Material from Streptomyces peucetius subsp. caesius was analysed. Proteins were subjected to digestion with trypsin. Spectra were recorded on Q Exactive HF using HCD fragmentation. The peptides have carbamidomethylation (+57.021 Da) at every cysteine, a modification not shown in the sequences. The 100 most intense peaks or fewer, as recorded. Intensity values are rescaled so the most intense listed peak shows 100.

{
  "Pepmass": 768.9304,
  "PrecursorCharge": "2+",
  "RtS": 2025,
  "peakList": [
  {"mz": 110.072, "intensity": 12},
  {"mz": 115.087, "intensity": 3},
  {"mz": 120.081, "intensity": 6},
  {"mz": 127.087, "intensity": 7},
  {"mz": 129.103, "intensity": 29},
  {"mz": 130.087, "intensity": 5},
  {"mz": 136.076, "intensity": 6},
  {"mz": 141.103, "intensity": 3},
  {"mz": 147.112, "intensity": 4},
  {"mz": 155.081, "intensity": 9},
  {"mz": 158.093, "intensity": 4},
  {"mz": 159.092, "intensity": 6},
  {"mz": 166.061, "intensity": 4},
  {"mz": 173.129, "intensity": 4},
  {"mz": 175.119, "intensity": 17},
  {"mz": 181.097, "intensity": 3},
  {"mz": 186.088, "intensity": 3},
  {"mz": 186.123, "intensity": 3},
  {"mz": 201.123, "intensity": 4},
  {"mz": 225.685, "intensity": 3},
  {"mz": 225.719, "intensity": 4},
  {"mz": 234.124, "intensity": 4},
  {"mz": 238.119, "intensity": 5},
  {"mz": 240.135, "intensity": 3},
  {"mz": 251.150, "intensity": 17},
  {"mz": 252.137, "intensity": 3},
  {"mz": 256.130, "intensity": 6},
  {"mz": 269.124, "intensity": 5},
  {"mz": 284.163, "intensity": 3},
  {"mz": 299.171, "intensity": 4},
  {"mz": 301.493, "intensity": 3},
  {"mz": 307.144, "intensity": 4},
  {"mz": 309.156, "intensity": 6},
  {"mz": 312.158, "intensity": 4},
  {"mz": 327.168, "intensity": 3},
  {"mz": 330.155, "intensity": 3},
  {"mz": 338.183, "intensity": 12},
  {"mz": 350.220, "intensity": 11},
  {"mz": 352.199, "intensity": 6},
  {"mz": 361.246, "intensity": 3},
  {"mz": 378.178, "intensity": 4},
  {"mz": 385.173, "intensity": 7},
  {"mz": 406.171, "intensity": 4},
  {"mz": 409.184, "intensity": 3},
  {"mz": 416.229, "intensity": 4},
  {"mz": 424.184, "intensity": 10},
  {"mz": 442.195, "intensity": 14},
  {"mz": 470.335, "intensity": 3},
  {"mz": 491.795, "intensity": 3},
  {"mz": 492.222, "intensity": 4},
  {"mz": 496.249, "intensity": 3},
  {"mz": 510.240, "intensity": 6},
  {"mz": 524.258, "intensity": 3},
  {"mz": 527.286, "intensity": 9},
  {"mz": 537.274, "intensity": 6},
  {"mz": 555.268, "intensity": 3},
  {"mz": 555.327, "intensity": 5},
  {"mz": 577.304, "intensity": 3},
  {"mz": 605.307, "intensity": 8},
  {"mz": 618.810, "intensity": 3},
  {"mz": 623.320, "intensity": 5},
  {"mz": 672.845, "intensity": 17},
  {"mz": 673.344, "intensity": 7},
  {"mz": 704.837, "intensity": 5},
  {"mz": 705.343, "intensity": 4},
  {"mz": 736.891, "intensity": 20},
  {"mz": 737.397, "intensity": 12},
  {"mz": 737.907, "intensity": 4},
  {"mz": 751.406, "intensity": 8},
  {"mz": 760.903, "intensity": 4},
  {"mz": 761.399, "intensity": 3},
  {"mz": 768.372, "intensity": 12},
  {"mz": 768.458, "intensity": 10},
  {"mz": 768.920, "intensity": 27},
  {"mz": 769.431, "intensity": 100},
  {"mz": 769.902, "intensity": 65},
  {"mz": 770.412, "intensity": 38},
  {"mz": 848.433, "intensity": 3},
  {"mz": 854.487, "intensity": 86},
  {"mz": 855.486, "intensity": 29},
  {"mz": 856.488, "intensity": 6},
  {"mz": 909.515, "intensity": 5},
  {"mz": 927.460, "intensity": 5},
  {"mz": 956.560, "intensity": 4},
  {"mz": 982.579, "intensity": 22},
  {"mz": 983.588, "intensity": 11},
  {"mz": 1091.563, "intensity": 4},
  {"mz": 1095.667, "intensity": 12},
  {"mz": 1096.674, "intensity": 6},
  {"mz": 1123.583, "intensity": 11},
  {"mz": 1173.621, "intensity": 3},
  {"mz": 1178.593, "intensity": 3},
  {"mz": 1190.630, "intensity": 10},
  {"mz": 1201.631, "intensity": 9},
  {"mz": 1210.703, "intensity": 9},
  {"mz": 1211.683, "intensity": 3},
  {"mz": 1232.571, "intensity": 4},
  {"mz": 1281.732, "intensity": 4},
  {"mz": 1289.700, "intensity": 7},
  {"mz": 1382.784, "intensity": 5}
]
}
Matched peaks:
y1	175.119
y8	854.487
y9	982.579
y9^2	491.795
y10	1095.667
y11	1210.703
y12	1281.732
y13	1382.784
b2	155.081
b3	256.130
b4	327.168
b5	442.195
y1-NH3	158.093
b3-H2O	238.119
b4-H2O	309.156
b5-H2O	424.184
b6-H2O	537.274
b11-H2O^2	524.258
a2	127.087
a4	299.171
int PGN	269.124
int PTAD	385.173
y8 M+1	855.486
y8 M+2	856.488
y9 M+1	983.588
y10 M+1	1096.674
Leading candidate: GPTADIKPGNNLALR - 0.99
Modified residues: none; Explained intensity: 31%; Backbone bonds with an ion: 7 of 14; Observed mass: 1535.846 Da; Termini: one end was not made by the enzyme; Stretches of unproven order: G1-P2, P8-L14